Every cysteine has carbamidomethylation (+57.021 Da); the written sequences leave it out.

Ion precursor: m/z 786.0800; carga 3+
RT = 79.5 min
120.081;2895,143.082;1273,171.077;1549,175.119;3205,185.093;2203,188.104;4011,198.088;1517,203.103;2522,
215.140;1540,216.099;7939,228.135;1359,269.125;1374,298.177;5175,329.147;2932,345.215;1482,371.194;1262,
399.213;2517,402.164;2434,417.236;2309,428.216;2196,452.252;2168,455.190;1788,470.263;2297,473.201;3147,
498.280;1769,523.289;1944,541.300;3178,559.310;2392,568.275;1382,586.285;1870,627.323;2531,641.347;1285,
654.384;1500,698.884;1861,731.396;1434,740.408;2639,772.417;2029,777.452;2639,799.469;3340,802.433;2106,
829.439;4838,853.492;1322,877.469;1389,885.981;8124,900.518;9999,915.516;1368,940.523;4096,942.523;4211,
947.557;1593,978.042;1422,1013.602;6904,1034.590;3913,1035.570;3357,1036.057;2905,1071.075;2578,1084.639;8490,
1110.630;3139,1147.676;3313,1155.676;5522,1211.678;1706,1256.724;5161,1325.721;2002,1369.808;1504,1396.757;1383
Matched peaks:
* 175.119 = y1 +R
* 399.213 = y3 +SH
* 498.280 = y4 +V
* 627.323 = y5 +E
* 740.408 = y6 +L
* 853.492 = y7 +L
* 940.523 = y8 +S
* 1110.630 = y10 +GL
* 1211.678 = y11 +T
* 1325.721 = y12 +N
* 1396.757 = y13 +A
* 698.884 = y13++
* 772.417 = y14++ +F
* 829.439 = y15++ +N
* 885.981 = y16++ +L
* 942.523 = y17++ +I
* 978.042 = y18++ +A
* 1071.075 = y20++ +AD
* 216.099 = b2 +NT
* 402.164 = b4 +AD
* 473.201 = b5 +A
* 586.285 = b6 +I
* 877.469 = y16-NH3++
* 198.088 = b2-H2O
* 269.125 = b3-H2O
* 455.190 = b5-H2O
* 568.275 = b6-H2O
* 188.104 = a2
* 228.135 = internal LN
* 371.194 = internal ADAI
* 120.081 = immonium F
Leading candidate: NTADAILNFANTGLSLLEVSHR (confident)
Modifications: none; Precursor mass error: -0.0 ppm; Intensity explained: 45%; Bonds covered: 17 of 21; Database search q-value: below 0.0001; Measured neutral mass: 2355.218 Da

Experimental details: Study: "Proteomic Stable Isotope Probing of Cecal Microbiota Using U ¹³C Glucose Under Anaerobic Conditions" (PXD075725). The sample: organism: mouse cecal microbiota; treatment: 100% U-13C glucose labelling; medium: deoxygenated M9 medium with 0.3 g/L sodium thioglycolate; setting: anaerobic incubation. The digestion used trypsin. Acquired on Orbitrap Fusion Lumos with HCD.